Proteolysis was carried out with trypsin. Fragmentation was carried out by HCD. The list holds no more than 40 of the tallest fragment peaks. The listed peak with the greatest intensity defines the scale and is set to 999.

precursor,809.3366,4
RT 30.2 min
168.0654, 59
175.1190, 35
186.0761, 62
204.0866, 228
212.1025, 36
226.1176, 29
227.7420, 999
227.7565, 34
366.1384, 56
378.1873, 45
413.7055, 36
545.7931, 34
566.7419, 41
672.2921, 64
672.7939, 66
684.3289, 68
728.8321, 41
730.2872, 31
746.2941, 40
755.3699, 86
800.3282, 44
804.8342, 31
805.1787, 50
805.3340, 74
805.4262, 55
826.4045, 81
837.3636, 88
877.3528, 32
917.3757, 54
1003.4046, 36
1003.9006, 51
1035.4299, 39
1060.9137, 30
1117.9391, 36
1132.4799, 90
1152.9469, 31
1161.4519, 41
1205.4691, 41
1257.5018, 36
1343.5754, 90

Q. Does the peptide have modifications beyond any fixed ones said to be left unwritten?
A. Yes, deamidation on N17, carbamidomethylation on C18, carbamidomethylation on C20 and carbamidomethylation on C30.

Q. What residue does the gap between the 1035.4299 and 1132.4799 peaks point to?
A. The difference is 97.0500, which corresponds to proline (P), residue mass 97.0528.

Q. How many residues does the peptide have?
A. The peptide has 32 residues.

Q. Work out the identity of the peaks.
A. y9 at 1132.4799 | y11 at 1343.5754 | y14 2+ at 837.3636 | b10 at 755.3699 | b11 at 826.4045 | b9 at 684.3289 | y11 2+ iso1 at 672.7939 | y11 2+ at 672.2921 | y15 2+ at 917.3757 | y17 2+ iso1 at 1003.9006 | y13-NH3 2+ at 800.3282 | y12 2+ at 728.8321 | y9 2+ at 566.7419 | y20 2+ at 1161.4519 | y8 at 1035.4299 | y17 2+ at 1003.4046 | y19 2+ at 1117.9391 | y1 at 175.1190 | y6 at 877.3528 | y20-NH3 2+ at 1152.9469 | y5 at 730.2872 | precursor-H2O 4+ at 804.8342 | y18 2+ at 1060.9137 | int. PGA at 226.1176

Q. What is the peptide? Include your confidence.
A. TPGAAASGAAASSNDGN[Deamidated]C[Carbamidomethyl]GC[Carbamidomethyl]LPNPGTFEEC[Carbamidomethyl]HR, probability 0.95

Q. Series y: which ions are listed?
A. y1, y5, y6, y8, y9, y11, y12, y14, y15, y17, y18, y19 and y20.

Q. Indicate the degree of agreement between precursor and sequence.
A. The computed m/z is 809.3372; the error is therefore -0.7 ppm.

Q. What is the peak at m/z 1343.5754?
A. Identity of m/z 1343.5754: y11 - the last 11 residues (PNPGTFEECHR), charge 1+.